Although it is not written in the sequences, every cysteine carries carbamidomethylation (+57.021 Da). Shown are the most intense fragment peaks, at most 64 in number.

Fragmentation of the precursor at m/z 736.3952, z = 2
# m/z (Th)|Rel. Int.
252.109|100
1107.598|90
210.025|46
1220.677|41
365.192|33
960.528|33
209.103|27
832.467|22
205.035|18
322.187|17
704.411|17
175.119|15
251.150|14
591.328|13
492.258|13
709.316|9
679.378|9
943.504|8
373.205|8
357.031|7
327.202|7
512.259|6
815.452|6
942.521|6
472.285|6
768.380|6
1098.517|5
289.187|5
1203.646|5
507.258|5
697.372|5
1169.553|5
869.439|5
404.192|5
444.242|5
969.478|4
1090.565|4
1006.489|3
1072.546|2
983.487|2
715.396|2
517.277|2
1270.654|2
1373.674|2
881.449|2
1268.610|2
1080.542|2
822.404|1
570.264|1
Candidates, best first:
  [Carbamyl]-AHLFQQLVSMVR: high
Calculated mass: 1470.7766 Da
Error: -0.5 ppm
Cleavages seen: 9 of 11
Residues whose order the peaks leave open: S9-V11
Peak labels: 252.109 = b2, 1107.598 = y9, 1220.677 = y10, 365.192 = b3, 960.528 = y8, 832.467 = y7, 704.411 = y6, 175.119 = y1, 251.150 = internal HL, 591.328 = y5, 492.258 = y4, 679.378 = y11++, 943.504 = y8-NH3, 512.259 = b4, 815.452 = y7-NH3, 942.521 = y8-H2O, 768.380 = b6, 1203.646 = y10-NH3, 404.192 = internal FQQ, 1090.565 = y9-NH3, 517.277 = internal LFQQ

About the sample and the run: Sample from Salmo salar. Sample conditions: material: blood plasma. Protease: trypsin. Recorded on Q Exactive.